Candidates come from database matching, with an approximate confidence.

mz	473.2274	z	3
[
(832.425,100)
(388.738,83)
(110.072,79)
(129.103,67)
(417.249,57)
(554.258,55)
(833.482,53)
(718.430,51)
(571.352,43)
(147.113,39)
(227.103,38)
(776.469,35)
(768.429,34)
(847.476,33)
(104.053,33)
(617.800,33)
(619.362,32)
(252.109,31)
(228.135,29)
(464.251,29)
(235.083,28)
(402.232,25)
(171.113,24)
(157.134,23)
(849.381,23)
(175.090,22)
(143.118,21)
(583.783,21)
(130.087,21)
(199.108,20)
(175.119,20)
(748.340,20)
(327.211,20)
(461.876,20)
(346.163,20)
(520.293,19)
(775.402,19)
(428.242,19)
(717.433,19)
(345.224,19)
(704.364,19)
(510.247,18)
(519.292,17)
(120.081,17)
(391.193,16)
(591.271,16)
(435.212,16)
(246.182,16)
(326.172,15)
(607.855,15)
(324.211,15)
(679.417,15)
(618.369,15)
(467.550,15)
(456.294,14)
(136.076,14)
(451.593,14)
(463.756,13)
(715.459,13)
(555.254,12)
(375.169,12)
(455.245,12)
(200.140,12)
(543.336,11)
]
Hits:
- NHFGITGHYSER: secure, 99%
Elemental formula: C62H88N20O19
Error: +4.9 ppm
Matched intensity: 23%
Neutral mass: 1416.660 Da
Termini: one end was not made by the enzyme
Residues the ladder does not order: G4-I5, S10-E11
Annotated peaks: 110.072: imm. H | 120.081: imm. F | 136.076: imm. Y | 175.119: y1 | 235.083: b2-NH3 | 252.109: b2 | 346.163: y5 2+ | 391.193: y3 | 435.212: y11 3+ | 467.550: prec-NH3 3+ | 510.247: y9 2+ | 554.258: y4 | 583.783: y10 2+ | 748.340: y6 | 849.381: y7

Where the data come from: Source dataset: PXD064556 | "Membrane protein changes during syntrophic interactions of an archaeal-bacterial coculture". Species in the dataset: Nitratidesulfovibrio vulgaris str. Hildenborough and Methanococcus maripaludis S2. Experimental condition: treatment: monoculture; material: whole cells; medium: CCMA medium, anaerobic, 37 °C; time: stationary phase. Protease: trypsin. Recorded with HCD fragmentation (instrument: Orbitrap Exploris 480).